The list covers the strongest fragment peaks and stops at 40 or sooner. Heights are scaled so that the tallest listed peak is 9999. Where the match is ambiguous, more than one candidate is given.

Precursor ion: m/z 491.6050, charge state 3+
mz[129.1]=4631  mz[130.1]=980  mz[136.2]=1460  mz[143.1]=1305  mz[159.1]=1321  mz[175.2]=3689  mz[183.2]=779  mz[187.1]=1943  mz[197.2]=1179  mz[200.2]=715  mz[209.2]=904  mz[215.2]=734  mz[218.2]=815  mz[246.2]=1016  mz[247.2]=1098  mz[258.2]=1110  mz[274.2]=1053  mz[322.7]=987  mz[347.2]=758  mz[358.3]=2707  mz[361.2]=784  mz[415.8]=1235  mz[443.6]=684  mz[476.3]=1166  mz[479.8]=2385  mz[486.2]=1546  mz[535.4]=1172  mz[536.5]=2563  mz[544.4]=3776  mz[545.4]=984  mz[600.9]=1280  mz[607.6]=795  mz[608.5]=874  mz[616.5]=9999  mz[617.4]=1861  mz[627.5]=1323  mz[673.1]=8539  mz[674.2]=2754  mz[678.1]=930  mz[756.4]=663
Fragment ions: y1 at 175.2 | y4(2+) at 258.2 | y5(2+) at 322.7 | b8(2+) at 479.8 | y9(2+) at 536.5 | y10(2+) at 616.5 | y11(2+) at 673.1 | y6-NH3 at 756.4
Proposed sequence: KLC(cam)ANLEEAIRR (0.99)
Monoisotopic mass: 1471.7929 Da
Precursor error: +0.2 ppm
Backbone bonds with an ion: 6 of 11
Source protein: Citrate lyase alpha chain (citF, P75726)
Organism: Escherichia coli
Observed mass: 1471.793 Da
Residues the ladder does not order: A4-E7, A9-R11

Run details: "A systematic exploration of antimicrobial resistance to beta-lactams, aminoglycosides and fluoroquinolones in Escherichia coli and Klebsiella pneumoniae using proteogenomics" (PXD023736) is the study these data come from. In terms of species, the sample is from Escherichia coli. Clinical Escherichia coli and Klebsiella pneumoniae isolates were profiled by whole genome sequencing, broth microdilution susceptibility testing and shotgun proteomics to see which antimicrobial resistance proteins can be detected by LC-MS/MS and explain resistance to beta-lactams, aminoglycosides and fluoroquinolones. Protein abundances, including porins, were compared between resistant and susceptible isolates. Conditions of this sample: material: cell pellet; medium: Mueller-Hinton II broth; time: overnight culture. The digesting enzyme was trypsin. Acquired on Orbitrap Fusion Lumos with HCD. Fragment masses are of low resolution, good to about 0.5 m/z.